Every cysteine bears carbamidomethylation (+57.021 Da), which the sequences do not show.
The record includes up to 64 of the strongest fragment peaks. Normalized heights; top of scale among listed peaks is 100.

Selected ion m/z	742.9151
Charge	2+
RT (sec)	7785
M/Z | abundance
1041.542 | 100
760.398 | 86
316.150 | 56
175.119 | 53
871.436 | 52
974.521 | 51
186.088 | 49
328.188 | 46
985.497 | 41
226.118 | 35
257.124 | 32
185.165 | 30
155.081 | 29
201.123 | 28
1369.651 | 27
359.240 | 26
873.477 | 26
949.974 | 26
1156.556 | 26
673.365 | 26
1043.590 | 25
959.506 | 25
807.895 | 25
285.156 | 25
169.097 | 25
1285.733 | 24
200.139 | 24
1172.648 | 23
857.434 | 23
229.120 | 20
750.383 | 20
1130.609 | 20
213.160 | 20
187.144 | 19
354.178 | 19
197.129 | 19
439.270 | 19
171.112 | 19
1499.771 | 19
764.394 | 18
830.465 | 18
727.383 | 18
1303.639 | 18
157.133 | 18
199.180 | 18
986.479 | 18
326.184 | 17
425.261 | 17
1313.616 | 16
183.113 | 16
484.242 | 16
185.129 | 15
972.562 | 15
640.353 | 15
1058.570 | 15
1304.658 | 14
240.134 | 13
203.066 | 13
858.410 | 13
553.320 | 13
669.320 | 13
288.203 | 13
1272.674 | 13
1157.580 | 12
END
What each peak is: y8 830.47, y9 +E 959.51, y10 +V 1058.57, y12 +DV 1272.67, b2 +VL 213.16, b3 +D 328.19, y10-17 1041.54, a2 185.17
Best match: VLDVVEALEAEGIK
How sure: high
Modified residues: none
Explained intensity: 16%
Backbone bonds with an ion: 5 of 13
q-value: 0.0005
Protein: Diaminopimelate decarboxylase (lysA2, Q1LI78)
Organism: Cupriavidus metallidurans
Neutral mass: 1483.816 Da
Order not shown by the fragments: V1-L2, A7-K14
Apparently also in the isolation window: VANLDDNLGALGVTLSAQDLAR, 3+, precursor 742.73. Ions: b2 171.11, y1 175.12, b3 285.16, y3 359.24, y6 673.37, y7 760.40, y8 873.48

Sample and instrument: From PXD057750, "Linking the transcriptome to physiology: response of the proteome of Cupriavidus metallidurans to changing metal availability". Biological source: Cupriavidus metallidurans CH34. The sample: medium: Tris-buffered mineral salt medium with sodium gluconate. Digestion protease: trypsin. Measured on Orbitrap Exploris 480 (HCD).